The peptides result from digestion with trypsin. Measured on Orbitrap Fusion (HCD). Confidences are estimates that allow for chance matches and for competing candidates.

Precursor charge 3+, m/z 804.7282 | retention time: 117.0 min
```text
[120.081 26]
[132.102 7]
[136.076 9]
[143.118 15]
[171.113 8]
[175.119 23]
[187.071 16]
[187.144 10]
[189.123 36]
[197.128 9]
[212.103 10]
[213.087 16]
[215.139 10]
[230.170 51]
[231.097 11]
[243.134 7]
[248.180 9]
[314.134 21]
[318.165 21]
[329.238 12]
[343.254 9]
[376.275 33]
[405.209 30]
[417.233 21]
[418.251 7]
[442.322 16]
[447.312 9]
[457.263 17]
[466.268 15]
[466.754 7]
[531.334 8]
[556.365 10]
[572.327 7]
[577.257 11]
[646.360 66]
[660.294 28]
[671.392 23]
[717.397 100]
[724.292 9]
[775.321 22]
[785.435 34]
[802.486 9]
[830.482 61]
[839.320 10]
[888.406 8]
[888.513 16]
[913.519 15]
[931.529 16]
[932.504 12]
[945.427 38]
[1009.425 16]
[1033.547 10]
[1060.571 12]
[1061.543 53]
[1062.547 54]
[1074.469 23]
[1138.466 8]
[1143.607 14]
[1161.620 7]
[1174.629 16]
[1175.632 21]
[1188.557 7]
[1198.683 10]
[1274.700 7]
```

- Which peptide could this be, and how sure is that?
  1. [TMT6plex]-TSIDALTETLEGLDM[Oxidation]GDTER | 0.99

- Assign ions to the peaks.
  175.12 y1; 230.17 tag ion; 405.21 y3; 418.25 b2; 531.33 b3; 577.26 y5; 646.36 b4; 660.29 y6-CH4SO; 717.40 b5; 724.29 y6; 775.32 y7-CH4SO; 802.49 a6; 830.48 b6; 839.32 y7; 888.41 y8-CH4SO; 913.52 b7-H2O; 931.53 b7; 945.43 y9-CH4SO; 1009.43 y9; 1060.57 b8; 1074.47 y10-CH4SO; 1138.47 y10; 1143.61 b9-H2O; 1161.62 b9; 1274.70 b10

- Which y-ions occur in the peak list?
  y1, y3, y5, y6, y7, y9 and y10.

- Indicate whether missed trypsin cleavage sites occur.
  No missed sites.